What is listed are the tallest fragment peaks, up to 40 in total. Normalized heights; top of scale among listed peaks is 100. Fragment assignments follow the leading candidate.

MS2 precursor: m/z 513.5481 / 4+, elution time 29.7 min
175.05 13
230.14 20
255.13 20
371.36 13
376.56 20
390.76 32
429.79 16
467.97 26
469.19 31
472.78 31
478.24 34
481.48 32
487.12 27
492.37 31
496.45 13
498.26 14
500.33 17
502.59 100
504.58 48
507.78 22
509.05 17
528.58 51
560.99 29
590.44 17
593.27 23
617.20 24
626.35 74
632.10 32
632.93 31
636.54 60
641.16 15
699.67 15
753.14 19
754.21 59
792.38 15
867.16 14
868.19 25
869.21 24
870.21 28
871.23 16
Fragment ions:
175.05  y1
371.36  y3
390.76  b5^2
472.78  b11^3
792.38  b13^2
867.16  y16-H2O^2
467.97  y13^3 or y4
636.54  y12^2 or y6
Proposed sequence: (tmt)-ARPPEPRPPSTPAPPVR
Match confidence: 0.95
Not ruled out: none close
Modified residues: a TMT 6/10/11-plex tag on the N-terminus | Molecular formula: C89[13C]4H152N27[15N]O24 | Cleavages seen: 5 of 16 | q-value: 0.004 | Protein: Protein Shroom2 (Shroom2, A2ALU4) | Taxon: Mus musculus

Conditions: The analysed material came from Mus musculus. Enzymatic digestion was performed using trypsin. The fragmentation method was CID. Fragment m/z values are accurate only to about 0.5.